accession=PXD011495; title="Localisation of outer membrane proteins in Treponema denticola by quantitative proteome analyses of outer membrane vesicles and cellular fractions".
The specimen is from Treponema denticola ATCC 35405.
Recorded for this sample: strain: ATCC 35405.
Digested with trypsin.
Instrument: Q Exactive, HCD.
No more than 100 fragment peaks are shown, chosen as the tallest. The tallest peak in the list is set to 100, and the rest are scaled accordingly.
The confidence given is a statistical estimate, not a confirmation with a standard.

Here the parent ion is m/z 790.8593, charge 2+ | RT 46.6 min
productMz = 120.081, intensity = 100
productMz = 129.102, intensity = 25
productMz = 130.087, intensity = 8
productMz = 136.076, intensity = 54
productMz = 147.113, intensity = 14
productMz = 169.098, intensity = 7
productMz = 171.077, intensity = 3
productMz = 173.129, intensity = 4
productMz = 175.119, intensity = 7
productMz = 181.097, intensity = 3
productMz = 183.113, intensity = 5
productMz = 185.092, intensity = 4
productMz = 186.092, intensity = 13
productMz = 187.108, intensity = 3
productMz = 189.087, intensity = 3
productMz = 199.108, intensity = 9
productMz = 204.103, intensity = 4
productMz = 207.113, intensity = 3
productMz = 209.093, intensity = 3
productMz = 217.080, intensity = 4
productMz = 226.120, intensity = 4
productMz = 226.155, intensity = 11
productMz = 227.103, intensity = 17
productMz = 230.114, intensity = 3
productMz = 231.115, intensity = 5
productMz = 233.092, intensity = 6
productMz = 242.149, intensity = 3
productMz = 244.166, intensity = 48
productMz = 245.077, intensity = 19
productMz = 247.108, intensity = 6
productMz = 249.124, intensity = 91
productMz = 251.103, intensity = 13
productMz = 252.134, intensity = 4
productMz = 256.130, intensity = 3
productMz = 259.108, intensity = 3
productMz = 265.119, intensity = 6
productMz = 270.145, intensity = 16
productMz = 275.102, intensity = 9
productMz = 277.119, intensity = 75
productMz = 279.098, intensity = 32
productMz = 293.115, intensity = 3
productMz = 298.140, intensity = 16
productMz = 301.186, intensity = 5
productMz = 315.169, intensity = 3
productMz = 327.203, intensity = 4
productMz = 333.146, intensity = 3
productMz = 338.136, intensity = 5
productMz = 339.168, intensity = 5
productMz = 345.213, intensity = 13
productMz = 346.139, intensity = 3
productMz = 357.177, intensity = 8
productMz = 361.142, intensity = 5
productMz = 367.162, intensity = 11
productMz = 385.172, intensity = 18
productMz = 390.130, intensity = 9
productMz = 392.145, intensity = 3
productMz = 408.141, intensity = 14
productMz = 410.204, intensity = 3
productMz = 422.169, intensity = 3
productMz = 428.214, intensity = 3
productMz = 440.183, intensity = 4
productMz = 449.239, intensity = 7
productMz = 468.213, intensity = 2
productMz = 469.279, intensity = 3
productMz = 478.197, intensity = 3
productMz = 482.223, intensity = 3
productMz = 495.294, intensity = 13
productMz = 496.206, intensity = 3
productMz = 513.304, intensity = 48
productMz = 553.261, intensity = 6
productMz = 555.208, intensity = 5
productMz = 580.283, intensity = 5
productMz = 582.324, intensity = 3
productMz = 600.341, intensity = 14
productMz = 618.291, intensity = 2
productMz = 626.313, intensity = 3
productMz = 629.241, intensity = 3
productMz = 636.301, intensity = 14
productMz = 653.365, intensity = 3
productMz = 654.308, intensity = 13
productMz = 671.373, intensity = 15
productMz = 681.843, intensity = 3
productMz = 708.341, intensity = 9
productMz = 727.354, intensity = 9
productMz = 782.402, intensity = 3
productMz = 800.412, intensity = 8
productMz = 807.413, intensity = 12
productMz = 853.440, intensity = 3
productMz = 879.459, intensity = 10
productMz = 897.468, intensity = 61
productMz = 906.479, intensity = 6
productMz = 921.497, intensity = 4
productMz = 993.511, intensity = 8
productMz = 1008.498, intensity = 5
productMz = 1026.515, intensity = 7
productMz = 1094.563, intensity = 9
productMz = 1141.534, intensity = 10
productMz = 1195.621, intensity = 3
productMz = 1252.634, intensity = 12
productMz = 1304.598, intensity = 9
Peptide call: FEYDEPEASPATPK
Probability: 99%
Mods: none
Molecular formula: C71H101N15O26
Order taken from the database: F1-E2, P10-A11
Interpreted peaks: F immonium at 120.081 | y1-H2O at 129.102 | y1-NH3 at 130.087 | Y immonium at 136.076 | y1 at 147.113 | int PA at 169.098 | int TP-H2O at 181.097 | int SP at 185.092 | int TP at 199.108 | int EP-H2O at 209.093 | int DE-CO at 217.080 | y2-H2O at 226.155 | int EP at 227.103 | y2 at 244.166 | int DE at 245.077 | a2 at 249.124 | int YD-CO at 251.103 | int PAT-H2O at 252.134 | int ASP at 256.130 | b2-H2O at 259.108 | int EY-CO at 265.119 | int PAT at 270.145 | int EY-H2O at 275.102 | b2 at 277.119 | int YD at 279.098 | int EY at 293.115 | int PEA at 298.140 | y3-H2O at 327.203 | y3 at 345.213 | int SPAT at 357.177 | int PEAS at 385.172 | int EYD-H2O at 390.130 | int EYD at 408.141 | b3-H2O at 422.169 | b3 at 440.183 | y9²⁺ at 449.239 | int PEASP at 482.223 | y5-H2O at 495.294 | y5 at 513.304 | int PEASPA at 553.261 | b4 at 555.208 | y6-H2O at 582.324 | y6 at 600.341 | y7-H2O at 653.365 | y7 at 671.373 | y8-H2O at 782.402 | y8 at 800.412 | y9-H2O at 879.459 | y9 at 897.468 | y10-H2O at 1008.498 | y10 at 1026.515 | y11 at 1141.534 | y12 at 1304.598